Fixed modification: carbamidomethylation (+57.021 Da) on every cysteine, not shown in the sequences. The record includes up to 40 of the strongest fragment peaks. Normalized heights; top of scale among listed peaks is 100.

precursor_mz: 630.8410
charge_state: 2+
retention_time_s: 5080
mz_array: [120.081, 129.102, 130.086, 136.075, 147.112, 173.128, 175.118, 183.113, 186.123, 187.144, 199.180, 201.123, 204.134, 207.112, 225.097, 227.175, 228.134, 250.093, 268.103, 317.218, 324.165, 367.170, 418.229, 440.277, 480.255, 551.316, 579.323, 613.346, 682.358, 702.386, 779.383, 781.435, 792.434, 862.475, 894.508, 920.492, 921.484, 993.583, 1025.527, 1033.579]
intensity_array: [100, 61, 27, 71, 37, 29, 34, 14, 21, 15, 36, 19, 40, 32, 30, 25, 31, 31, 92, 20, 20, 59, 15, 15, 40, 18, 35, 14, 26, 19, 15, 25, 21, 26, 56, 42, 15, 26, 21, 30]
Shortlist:
- [+43.0058]-SHVLVMSFIGK - confident
Modified residues: carbamylation on the N-terminus; Molecular formula: C57H93N15O15S; Intensity explained: 54%; Backbone bonds with an ion: 8 of 10; Protein's organism: Homo sapiens
Identified fragments:
  120.081 imm. F
  268.103 b2
  129.102 y1-H2O
  367.170 b3
  894.508 y8
  480.255 b4
  204.134 y2
  147.112 y1
  579.323 b5
  250.093 b2-H2O
  130.086 y1-NH3
  682.358 y6
  993.583 y9
  186.123 y2-H2O
  317.218 y3
  551.316 y5
  779.383 b7-H2O

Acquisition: The sample originates from Homo sapiens. Sample conditions: run type: fraction series; strain: HEK293; material: cells; dose: 1 mg peptide; fraction: 06. Cleavage enzyme: trypsin. Method used for fragmentation: HCD.